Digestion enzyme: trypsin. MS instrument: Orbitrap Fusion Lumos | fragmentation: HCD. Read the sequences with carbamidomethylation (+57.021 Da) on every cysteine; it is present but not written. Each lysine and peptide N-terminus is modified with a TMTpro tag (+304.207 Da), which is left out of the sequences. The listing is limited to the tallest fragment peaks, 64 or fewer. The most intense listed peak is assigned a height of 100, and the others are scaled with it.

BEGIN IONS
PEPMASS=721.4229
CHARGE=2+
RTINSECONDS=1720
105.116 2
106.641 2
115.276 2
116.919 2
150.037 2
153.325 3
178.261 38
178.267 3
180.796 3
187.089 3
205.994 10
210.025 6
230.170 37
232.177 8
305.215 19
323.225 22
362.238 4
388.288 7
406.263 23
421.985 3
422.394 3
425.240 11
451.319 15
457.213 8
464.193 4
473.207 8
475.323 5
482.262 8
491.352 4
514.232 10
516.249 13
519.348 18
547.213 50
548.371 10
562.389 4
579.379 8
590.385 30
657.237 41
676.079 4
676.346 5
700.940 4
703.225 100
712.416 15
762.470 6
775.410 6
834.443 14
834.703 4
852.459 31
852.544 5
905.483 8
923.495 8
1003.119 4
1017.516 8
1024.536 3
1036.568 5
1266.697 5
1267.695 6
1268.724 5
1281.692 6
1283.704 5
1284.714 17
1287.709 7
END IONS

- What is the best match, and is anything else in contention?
  TIAP[Oxidation]CQK
Conf.: probable
Other possibilities: none found

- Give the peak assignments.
  451.319: y1+
579.379: y2+
852.459: y4+
923.495: y5+
406.263: b1+
519.348: b2+
590.385: b3+
834.443: y4-H2O+
491.352: a2+
562.389: a3+
712.416: p-H2O++
305.215: whole tag

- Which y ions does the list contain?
  y1, y2, y4 and y5.